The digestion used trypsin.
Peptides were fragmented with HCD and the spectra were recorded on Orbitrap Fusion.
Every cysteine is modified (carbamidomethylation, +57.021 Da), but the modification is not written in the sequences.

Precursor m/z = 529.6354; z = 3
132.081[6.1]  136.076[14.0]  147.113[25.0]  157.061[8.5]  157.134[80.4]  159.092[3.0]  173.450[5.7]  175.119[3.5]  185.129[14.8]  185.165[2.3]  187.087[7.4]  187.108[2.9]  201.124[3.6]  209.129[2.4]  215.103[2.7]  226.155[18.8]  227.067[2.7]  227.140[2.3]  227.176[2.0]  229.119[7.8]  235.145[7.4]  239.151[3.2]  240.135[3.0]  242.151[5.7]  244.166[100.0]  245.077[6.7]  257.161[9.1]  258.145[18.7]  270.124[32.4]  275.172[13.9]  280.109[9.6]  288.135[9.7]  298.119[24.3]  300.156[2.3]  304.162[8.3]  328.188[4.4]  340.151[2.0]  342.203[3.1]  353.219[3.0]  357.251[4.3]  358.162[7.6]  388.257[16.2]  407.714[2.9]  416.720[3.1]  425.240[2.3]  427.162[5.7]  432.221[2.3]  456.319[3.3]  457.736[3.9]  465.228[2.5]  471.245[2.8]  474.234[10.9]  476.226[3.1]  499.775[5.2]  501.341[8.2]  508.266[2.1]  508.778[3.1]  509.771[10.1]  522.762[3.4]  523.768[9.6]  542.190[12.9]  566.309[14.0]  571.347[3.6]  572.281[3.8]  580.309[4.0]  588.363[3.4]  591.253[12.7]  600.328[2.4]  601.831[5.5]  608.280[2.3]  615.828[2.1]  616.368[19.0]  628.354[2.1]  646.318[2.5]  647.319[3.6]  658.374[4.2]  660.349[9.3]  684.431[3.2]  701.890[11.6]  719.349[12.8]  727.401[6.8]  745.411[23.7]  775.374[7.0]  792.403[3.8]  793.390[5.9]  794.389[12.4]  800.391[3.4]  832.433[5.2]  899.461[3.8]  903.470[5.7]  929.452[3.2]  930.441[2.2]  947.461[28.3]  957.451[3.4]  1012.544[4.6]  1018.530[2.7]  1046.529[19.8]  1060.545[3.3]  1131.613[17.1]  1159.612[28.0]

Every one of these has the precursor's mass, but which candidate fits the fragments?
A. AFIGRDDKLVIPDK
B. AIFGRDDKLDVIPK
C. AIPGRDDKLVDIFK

B.

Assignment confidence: very strong, 99%
Ions assigned: 147.113 [y(1)]; 157.134 [a(2)]; 185.129 [b(2)]; 226.155 [y(2)-H2O]; 227.140 [y(2)-NH3]; 244.166 [y(2)]; 328.188 [int. LDV]; 357.251 [y(3)]; 425.240 [int. DVIP]; 456.319 [y(4)]; 476.226 [int. FGRD]; 499.775 [b(9)-H2O++]; 508.778 [b(9)++]; 571.347 [y(5)]; 615.828 [b(11)++]; 628.354 [y(11)++]; 660.349 [b(6)]; 684.431 [y(6)]; 701.890 [y(12)++]; 775.374 [b(7)]; 903.470 [b(8)]